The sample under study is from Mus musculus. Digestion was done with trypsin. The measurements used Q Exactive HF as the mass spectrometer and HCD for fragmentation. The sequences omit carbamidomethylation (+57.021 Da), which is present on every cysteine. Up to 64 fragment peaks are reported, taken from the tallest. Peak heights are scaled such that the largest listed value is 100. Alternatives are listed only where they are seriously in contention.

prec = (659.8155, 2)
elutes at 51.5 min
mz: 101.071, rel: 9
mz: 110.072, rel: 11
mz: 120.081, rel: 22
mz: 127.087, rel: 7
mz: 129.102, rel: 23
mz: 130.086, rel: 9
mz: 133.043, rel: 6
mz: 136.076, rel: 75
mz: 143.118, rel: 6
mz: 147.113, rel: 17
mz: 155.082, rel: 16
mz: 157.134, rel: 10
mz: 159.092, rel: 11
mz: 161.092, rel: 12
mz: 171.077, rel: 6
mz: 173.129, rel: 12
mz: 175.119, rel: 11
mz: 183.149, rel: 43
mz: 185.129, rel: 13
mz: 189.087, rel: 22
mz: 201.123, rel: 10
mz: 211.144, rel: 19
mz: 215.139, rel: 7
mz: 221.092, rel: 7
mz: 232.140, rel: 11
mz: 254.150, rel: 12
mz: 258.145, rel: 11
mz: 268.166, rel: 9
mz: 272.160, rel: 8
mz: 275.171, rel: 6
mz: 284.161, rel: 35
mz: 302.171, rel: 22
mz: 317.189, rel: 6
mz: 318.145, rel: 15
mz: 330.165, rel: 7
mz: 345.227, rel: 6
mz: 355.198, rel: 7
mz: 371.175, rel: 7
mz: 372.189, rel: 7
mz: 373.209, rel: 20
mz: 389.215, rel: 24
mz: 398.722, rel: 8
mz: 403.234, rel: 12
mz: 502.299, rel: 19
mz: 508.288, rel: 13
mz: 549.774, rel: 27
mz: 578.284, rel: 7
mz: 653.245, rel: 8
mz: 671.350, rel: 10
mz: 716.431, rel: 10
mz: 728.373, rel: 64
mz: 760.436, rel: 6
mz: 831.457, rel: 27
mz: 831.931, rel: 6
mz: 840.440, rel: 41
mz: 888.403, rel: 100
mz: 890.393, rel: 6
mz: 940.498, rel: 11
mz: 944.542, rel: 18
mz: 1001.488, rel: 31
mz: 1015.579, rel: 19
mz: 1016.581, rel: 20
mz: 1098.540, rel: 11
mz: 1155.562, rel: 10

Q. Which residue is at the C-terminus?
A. Arginine, symbol R.

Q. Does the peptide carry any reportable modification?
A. No modification to report.

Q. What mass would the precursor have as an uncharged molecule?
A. Taking the proton mass 1.00728 off the m/z and then multiplying by 2 gives 1317.616 Da.

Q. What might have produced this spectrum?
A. YGPLCGYYLGR
Conf.: firm

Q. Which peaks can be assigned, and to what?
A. imm(C(cam)) = 133.04, imm(Y) = 136.08, y1 = 175.12, b2 = 221.09, y2 = 232.14, int(GPL) = 268.17, b3 = 318.15, y3 = 345.23, int(PLC) = 371.18, y4 = 508.29, y9^2 = 549.77, y10^2 = 578.28, y5 = 671.35, y6 = 728.37, y7 = 888.40, y8 = 1001.49, y9 = 1098.54, y10 = 1155.56
Probable co-eluting peptide: TSIAIDTIINQK, charge 2, m/z 658.87; its peaks: y1 = 147.11, b2 = 189.09, y2 = 275.17, b3 = 302.17, b4 = 373.21, y3 = 389.22, y4 = 502.30, y6 = 716.43, y7 = 831.46, y8 = 944.54, y9 = 1015.58